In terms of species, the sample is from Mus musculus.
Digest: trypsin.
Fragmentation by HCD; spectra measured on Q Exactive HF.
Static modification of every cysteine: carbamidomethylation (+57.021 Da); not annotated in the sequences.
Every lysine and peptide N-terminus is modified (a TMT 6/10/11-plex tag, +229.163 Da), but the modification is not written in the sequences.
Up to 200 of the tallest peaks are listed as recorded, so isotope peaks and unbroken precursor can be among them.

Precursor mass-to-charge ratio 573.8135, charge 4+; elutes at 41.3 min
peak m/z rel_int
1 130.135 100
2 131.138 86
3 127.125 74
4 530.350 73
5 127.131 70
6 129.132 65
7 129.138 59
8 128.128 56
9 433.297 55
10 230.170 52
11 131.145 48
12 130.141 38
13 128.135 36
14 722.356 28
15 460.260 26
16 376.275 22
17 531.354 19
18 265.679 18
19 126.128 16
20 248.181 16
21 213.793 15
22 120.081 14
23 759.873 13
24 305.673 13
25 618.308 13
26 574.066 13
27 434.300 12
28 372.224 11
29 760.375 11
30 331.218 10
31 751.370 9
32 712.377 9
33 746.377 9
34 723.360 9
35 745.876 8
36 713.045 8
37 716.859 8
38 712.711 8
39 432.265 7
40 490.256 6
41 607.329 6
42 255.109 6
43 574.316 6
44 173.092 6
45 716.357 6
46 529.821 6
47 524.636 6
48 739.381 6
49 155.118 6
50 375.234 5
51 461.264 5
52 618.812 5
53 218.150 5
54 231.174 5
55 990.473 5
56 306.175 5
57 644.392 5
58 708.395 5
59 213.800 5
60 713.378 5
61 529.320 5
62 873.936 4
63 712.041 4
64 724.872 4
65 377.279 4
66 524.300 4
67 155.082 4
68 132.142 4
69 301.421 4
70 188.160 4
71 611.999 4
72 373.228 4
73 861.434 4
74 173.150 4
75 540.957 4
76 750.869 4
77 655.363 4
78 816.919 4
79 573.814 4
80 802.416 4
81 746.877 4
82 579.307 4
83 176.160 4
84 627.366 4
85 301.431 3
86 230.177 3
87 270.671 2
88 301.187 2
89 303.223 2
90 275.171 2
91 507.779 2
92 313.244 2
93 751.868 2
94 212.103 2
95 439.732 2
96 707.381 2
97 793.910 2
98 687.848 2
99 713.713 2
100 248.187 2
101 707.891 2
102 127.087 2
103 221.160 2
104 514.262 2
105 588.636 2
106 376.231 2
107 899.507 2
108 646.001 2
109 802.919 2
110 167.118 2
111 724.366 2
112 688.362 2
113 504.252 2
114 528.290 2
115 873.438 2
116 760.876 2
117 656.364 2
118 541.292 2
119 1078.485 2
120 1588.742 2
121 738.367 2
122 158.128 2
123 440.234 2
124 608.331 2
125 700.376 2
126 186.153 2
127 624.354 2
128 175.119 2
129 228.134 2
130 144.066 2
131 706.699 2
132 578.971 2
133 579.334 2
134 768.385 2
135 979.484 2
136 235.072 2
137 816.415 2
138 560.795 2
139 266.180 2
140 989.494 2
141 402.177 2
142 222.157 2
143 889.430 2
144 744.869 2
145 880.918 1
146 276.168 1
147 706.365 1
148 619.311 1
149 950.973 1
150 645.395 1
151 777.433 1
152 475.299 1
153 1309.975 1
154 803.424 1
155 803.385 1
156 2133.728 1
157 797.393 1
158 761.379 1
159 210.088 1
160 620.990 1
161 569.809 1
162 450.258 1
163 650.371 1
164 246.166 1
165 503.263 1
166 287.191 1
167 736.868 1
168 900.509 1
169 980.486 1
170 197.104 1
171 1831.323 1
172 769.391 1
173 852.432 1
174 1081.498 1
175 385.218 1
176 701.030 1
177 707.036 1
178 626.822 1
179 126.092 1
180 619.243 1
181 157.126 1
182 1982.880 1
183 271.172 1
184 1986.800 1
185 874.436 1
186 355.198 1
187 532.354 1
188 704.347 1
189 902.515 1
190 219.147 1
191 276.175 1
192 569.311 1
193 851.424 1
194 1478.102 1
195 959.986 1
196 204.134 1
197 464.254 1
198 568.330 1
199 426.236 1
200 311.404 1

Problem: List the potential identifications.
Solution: TEFDRELDRGSLNPGK
Confidence in the match: 99%

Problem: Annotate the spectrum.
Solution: reporter ion 130.135, reporter ion 131.138, reporter ion 127.125, y3 530.350, reporter ion 127.131, reporter ion 129.132, reporter ion 129.138, reporter ion 128.128, y2 433.297, intact tag 230.170, reporter ion 131.145, reporter ion 130.141, reporter ion 128.135, b4 722.356, b2 460.260, y1 376.275, y3 iso1 531.354, y3²⁺ 265.679, reporter ion 126.128, imm(F) 120.081, b11-NH3²⁺ 759.873, b8²⁺ 618.308, y2 iso1 434.300, b11-NH3²⁺ iso1 760.375, b1 331.218, b4 iso1 723.360, b10-NH3²⁺ iso1 716.859, a2 432.265, b3 607.329, b10-NH3²⁺ 716.357, y8²⁺ iso1 529.821, y12³⁺ iso1 524.636, b2 iso1 461.264, b8²⁺ iso1 618.812, intact tag iso1 231.174, b6-NH3 990.473, y4 644.392, y8²⁺ 529.320, b10²⁺ 724.872, y1 iso1 377.279, y12³⁺ 524.300, int(PG) 155.082, reporter ion iso1 132.142, b5-NH3 861.434, parent⁴⁺ 573.814, y4-NH3 627.366, a1 303.223, int(NP) 212.103, b5²⁺ 439.732, b9-NH3²⁺ 687.848, y11²⁺ 707.891, int(PG-CO) 127.087, int(DREL) 514.262, b4 iso2 724.366, b6²⁺ 504.252, b13-NH3²⁺ 873.438, b11-NH3²⁺ iso2 760.876, b5²⁺ iso1 440.234, b3 iso1 608.331, int(LN) 228.134, a3 579.334, b11²⁺ 768.385, b12-NH3²⁺ 816.415, b7²⁺ 560.795, y3²⁺ iso1 266.180, b6-H2O 989.494, b8²⁺ iso2 619.311, y4 iso1 645.395, y12-NH3²⁺ 777.433, b11-NH3²⁺ iso3 761.379, int(LDR) 385.218, y3 iso2 532.354, b4-H2O 704.347, parent-H2O⁴⁺ 569.311

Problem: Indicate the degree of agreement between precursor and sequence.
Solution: The computed m/z is 573.8142; the error is therefore -1.2 ppm.

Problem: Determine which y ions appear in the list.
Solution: y1, y2, y3, y4, y8, y11 and y12.